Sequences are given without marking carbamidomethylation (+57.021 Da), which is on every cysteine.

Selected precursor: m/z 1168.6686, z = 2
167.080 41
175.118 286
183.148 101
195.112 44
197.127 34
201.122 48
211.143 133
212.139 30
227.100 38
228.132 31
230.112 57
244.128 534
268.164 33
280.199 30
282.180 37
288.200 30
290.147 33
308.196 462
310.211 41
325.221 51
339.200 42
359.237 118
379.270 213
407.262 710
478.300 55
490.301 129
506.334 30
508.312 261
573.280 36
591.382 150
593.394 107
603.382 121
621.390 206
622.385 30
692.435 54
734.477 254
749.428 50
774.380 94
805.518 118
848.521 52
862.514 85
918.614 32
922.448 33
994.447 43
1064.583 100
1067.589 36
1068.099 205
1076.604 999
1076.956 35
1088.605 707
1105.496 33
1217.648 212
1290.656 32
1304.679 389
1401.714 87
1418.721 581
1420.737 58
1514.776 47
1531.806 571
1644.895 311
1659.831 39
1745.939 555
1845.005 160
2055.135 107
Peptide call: LAPPLVTLLNSEPEIQYVALR
Estimated probability: 99%
PTMs: none; Elemental formula: C108H178N26O31; Theoretical neutral mass: 2335.3151 Da; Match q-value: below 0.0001; Protein's organism: Phaeodactylum tricornutum; Neutral mass: 2335.323 Da; Order taken from the database: L1-A2, P4-L5, P13-E14, Q16-V18
Fragment assignments: y(19)++ (1076.604); PPLV internal (407.262); y(9)+ (1088.605); y(12)+ (1418.721); y(13)+ (1531.806); y(15)+ (1745.939); PPL internal (308.196); y(11)+ (1304.679); y(14)+ (1644.895); y(1)+ (175.118); PPLVT internal (508.312); y(10)+ (1217.648); PPLVTL internal (621.390); y(19)-NH3++ (1068.099); y(16)+ (1845.005); b(6)+ (591.382); PL internal (211.143); y(3)+ (359.237); b(8)+ (805.518); y(18)+ (2055.135); PL-CO internal (183.148); y(12)-NH3+ (1401.714); y(7)+ (862.514); b(7)+ (692.435); y(6)+ (749.428); VT internal (201.122); y(13)-NH3+ (1514.776); PP internal (195.112); PLV internal (310.211); EP internal (227.100); b(3)+ (282.180); y(19)-H2O++ (1067.589); LN internal (228.132); y(2)+ (288.200)

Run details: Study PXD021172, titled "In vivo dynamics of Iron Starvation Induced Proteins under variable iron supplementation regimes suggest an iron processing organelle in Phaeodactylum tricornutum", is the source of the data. Sampled organism(s): Phaeodactylum tricornutum. Sample details: material: cells. Proteins were subjected to digestion with trypsin. Spectra from Q Exactive Plus.